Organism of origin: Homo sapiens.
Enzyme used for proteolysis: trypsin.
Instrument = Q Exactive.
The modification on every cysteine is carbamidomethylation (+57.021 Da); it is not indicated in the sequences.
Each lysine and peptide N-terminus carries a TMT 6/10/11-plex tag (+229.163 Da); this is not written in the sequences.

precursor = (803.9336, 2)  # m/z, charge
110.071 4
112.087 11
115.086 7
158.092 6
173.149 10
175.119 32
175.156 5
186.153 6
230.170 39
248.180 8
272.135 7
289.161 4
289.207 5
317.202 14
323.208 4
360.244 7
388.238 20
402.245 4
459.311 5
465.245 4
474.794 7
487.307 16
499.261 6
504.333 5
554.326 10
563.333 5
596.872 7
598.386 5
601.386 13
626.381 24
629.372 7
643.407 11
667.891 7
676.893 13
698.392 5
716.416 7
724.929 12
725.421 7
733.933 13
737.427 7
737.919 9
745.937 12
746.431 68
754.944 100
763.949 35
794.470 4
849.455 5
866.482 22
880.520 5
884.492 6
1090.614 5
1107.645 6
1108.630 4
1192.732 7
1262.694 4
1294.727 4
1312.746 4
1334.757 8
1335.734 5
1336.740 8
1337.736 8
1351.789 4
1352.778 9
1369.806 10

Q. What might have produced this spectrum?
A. SAVRPAS[+79.9663]LNLNR - 99%

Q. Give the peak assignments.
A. 754.944 -> precursor-H3PO4++; 230.170 -> tag ion; 175.119 -> y1; 626.381 -> b4-NH3; 866.482 -> y8-H3PO4; 388.238 -> b2; 487.307 -> b3; 317.202 -> b1; 643.407 -> b4; 112.087 -> imm. R-NH3; 554.326 -> b9-H3PO4++; 272.135 -> y2-NH3; 667.891 -> b11-H3PO4++; 360.244 -> a2; 629.372 -> y5; 1107.645 -> b9-H3PO4; 499.261 -> y4-NH3; 158.092 -> y1-NH3; 880.520 -> b7-H3PO4; 459.311 -> a3; 698.392 -> y6-H3PO4; 289.207 -> a1; 794.470 -> b6-NH3; 402.245 -> y3; 289.161 -> y2

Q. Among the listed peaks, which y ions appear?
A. y1, y2, y3 and y5.

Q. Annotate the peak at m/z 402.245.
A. The ion y3 gives the peak at m/z 402.245; it corresponds to the last 3 residues (LNR), charge 1+.

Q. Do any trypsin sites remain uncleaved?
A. None.

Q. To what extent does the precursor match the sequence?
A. By calculation the m/z is 803.9350, which means an error of -1.8 ppm.